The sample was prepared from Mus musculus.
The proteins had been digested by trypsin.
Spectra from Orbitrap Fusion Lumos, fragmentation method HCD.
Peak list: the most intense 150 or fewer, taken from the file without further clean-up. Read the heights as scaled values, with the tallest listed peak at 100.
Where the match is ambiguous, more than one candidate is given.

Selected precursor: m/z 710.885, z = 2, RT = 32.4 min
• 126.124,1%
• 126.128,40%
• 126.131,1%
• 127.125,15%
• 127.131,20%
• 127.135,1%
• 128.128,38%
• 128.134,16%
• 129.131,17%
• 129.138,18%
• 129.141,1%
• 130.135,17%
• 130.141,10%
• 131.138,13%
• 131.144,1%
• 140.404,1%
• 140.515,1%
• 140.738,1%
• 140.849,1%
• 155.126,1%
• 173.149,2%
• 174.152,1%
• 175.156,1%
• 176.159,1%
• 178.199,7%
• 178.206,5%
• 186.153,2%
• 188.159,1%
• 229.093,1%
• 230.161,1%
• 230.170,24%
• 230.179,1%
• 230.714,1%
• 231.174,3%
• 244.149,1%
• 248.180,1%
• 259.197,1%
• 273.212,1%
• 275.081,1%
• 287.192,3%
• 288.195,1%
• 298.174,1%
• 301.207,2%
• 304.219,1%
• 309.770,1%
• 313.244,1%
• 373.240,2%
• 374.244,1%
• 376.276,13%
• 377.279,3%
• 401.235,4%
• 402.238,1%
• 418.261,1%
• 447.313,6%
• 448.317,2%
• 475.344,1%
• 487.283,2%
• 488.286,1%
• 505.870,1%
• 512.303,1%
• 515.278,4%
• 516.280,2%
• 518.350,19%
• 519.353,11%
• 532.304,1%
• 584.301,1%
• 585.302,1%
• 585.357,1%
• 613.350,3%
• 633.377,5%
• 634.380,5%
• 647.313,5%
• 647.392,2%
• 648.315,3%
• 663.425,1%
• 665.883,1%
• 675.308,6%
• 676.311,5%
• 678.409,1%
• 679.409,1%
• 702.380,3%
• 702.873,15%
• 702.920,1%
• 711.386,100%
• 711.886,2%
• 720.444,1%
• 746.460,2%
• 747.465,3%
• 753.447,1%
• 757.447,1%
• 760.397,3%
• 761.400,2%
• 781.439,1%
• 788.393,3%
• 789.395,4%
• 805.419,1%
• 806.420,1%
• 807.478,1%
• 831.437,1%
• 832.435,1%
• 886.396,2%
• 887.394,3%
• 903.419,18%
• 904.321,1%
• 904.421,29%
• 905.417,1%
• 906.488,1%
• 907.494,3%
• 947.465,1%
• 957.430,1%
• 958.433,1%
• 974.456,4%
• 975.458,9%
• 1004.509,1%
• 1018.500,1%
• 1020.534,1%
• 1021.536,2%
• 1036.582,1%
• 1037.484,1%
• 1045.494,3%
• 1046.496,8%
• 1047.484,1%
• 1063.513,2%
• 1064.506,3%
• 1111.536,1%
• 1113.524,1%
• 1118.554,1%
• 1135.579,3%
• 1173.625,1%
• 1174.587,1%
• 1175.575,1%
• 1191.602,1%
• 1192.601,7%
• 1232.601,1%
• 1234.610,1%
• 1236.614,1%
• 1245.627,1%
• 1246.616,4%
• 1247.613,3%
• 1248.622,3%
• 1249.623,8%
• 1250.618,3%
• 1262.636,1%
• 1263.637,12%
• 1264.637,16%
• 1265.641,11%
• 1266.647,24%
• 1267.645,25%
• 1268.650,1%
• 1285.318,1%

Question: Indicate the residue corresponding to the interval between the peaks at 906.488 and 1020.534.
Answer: The distance between the peaks is 114.046, which fits the residue mass of asparagine (N), 114.043.

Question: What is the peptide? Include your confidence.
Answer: (+229.16)-GNNC(+57.02)LDAAK(+229.16), 99%

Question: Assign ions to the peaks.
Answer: reporter ion 126.124, reporter ion 126.128, reporter ion 126.131, reporter ion 127.125, reporter ion 127.131, reporter ion 127.135, reporter ion 128.128, reporter ion 128.134, reporter ion 129.131, reporter ion 129.138, reporter ion 129.141, reporter ion 130.135, reporter ion 130.141, reporter ion 131.138, reporter ion 131.144, tag ion 230.170, tag ion isotope 231.174, a1 259.197, b1 287.192, b1 isotope 288.195, a2 373.240, a2 isotope 374.244, y1 376.276, y1 isotope 377.279, b2 401.235, b2 isotope 402.238, y2 447.313, y2 isotope 448.317, a3 487.283, a3 isotope 488.286, b3 515.278, b3 isotope 516.280, y3 518.350, y3 isotope 519.353, y4 633.377, a4 647.313, a4 isotope 648.315, b4 675.308, b4 isotope 676.311, y5 746.460, a5 760.397, a5 isotope 761.400, b5 788.393, b6-NH3 886.396, b6 903.419, y6 906.488, b7-NH3 957.430, b7-NH3 isotope 958.433, b7 974.456, y7 1020.534, b8 1045.494

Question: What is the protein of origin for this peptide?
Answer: GDNF family receptor alpha-1 (Gfra1, P97785), residues 151 to 159.